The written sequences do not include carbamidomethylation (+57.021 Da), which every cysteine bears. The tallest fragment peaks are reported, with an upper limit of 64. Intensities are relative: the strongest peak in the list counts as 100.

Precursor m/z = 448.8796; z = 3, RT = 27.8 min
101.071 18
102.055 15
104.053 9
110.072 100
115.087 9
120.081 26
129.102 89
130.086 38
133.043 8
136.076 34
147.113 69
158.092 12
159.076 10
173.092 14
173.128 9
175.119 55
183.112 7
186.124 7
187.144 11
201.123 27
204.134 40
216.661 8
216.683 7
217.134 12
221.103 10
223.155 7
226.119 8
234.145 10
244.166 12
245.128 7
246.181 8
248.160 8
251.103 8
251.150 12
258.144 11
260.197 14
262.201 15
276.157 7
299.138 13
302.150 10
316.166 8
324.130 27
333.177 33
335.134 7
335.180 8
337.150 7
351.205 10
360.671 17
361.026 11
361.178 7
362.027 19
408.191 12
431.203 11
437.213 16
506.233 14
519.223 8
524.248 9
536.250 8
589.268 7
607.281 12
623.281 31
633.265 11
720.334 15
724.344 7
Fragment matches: imm(H) at 110.072, y1-H2O at 129.102, y1 at 147.113, y1-NH3 at 130.086, y5 at 623.281, b3 at 324.130, imm(Q) at 101.071, y6(2+) at 360.671, b4 at 437.213, y6 at 720.334, b5-H2O at 506.233, b6-H2O at 607.281, y3 at 408.191, a2 at 159.076, b5 at 524.248, imm(C(cam)) at 133.043, y2 at 248.160, y4-NH3 at 519.223, y4 at 536.250
Peptide candidates:
* DAHLSTPSQCTK (99%)
Chemical formula: C54H89N17O21S
Mass error: +2.2 ppm
Intensity explained: 46%
Bonds covered: 9 of 11
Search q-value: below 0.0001
Residues the ladder does not order: D1-H3

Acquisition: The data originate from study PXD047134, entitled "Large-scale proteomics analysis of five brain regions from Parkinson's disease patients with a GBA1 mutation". Species sampled: Homo sapiens. Conditions of this sample: material: brain tissue; clinical group: idiopathic Parkinson's disease. The proteins were cleaved with trypsin. Instrument: Q Exactive HF, HCD.